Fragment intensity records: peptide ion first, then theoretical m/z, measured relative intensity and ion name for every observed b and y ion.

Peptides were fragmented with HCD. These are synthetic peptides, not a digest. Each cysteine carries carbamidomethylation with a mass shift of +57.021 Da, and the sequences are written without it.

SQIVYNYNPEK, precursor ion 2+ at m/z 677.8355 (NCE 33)
147.11 48 y1
216.10 999 b2
276.16 21 y2
329.18 256 b3
373.21 428 y3
428.25 31 b4
487.25 145 y4
650.31 94 y5
764.36 123 y6
868.42 6 b7
927.42 326 y7
1026.49 248 y8
1139.57 152 y9

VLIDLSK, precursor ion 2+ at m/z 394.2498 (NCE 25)
147.11 26 y1
213.16 228 b2
234.14 96 y2
288.17 10 y5^2
326.24 3 b3
344.72 20 y6^2
347.23 127 y3
441.27 3 b4
462.26 163 y4
575.34 999 y5
688.42 424 y6

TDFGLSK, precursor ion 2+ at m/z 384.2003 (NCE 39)
147.11 601 y1
217.08 252 b2
234.14 999 y2
347.23 184 y3
404.25 438 y4
551.32 274 y5
666.35 76 y6